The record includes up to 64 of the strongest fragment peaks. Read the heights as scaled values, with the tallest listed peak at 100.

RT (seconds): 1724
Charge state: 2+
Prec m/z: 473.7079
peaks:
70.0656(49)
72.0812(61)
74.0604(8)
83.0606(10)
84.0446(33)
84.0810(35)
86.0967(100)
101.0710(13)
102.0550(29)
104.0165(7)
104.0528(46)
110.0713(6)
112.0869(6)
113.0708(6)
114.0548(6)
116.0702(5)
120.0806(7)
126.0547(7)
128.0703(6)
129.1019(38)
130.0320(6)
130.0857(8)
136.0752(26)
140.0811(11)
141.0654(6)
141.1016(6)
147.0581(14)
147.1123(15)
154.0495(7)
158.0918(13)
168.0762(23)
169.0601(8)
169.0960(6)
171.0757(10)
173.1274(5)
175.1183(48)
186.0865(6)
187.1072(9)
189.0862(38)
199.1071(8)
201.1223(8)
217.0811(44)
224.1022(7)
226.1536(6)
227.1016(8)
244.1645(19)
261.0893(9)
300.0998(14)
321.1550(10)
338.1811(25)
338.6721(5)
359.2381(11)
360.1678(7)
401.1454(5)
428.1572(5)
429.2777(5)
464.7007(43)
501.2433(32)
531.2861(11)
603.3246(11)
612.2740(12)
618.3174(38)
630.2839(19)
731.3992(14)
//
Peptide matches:
* QGMEYYR 99%
Elemental formula: C41H59N11O13S; Theoretical neutral mass: 945.4015 Da; Explained intensity: 37%; Bonds covered: 5 of 6; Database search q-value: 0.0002
Labelled peaks: 84.0446 = immonium E-18; 101.0710 = a1; 102.0550 = immonium E; 104.0528 = immonium M; 112.0869 = immonium R-17; 136.0752 = immonium Y; 158.0918 = a2; 168.0762 = b2-18; 169.0601 = b2-17; 175.1183 = y1; 186.0865 = b2; 300.0998 = b3-17; 321.1550 = y2-17; 338.1811 = y2; 428.1572 = b4-18; 464.7007 = precursor-18(2+); 501.2433 = y3; 612.2740 = y4-18; 630.2839 = y4

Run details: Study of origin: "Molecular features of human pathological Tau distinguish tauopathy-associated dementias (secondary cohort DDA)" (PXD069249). Taxonomy: Homo sapiens. Recorded for this sample: material: brain tissue, Brodmann area 39; extract: sarkosyl-insoluble fraction; clinical group: corticobasal degeneration. Proteolytic enzyme: trypsin. Fragmentation was carried out by HCD, with Q Exactive HF as the instrument.